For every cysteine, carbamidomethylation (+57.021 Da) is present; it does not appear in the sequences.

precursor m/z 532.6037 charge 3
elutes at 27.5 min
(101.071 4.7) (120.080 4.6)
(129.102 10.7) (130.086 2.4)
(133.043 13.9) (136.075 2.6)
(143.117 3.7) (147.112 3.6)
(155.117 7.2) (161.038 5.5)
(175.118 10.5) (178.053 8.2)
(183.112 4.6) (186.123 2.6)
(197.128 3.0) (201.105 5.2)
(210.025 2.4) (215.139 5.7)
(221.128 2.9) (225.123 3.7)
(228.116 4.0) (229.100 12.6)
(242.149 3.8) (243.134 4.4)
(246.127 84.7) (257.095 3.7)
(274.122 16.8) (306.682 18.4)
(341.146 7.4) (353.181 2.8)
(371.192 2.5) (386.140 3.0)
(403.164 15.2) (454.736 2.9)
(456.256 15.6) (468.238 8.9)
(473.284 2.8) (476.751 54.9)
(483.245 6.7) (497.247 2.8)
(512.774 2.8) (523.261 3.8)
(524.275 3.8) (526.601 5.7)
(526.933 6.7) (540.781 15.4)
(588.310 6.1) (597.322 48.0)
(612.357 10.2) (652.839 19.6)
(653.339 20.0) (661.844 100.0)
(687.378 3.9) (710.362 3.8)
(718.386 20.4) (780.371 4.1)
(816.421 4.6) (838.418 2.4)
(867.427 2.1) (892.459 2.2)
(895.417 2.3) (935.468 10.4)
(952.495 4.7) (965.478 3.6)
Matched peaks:
y1 +R 175.118
y4 +PPS 456.256
y5 +R 612.357
y5++ 306.682
y8 +PQD 952.495
y8++ 476.751
y9++ +Q 540.781
y10++ +L 597.322
y11++ +E 661.844
y12++ +L 718.386
b2 +CL 274.122
b3 +E 403.164
y6-NH3 710.362
y7-NH3 838.418
y8-NH3 935.468
y8-NH3++ 468.238
y11-H2O++ 652.839
a1 133.043
a2 246.127
precursor-H2O+++ 526.601
int LE-CO 215.139
int LE-H2O 225.123
int LQ 242.149
int LE 243.134
int PQD 341.146
int ELQ-H2O 353.181
int ELQ 371.192
int PQDR 497.247
Q immonium 101.071
precursor-H2O+++ isotope 526.933
y11-H2O++ isotope 653.339
Best candidate: CLELQPQDRPPSR, almost certain, 99%
Elemental formula: C66H110N22O22S
Calculated monoisotopic mass: 1594.7886 Da
Mass error: +0.4 ppm
Explained intensity: 79%
Bonds covered: 8 of 12
Neutral mass: 1594.789 Da
Stretches of unproven order: P6-D8, P10-S12

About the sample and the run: Taxonomy: Mus musculus. The sample: material: keratinocytes; genotype: Cre-inducible TurboID-MAP3K1 transgenic. The digest was prepared with trypsin. Which instrument and fragmentation? Orbitrap Eclipse and HCD.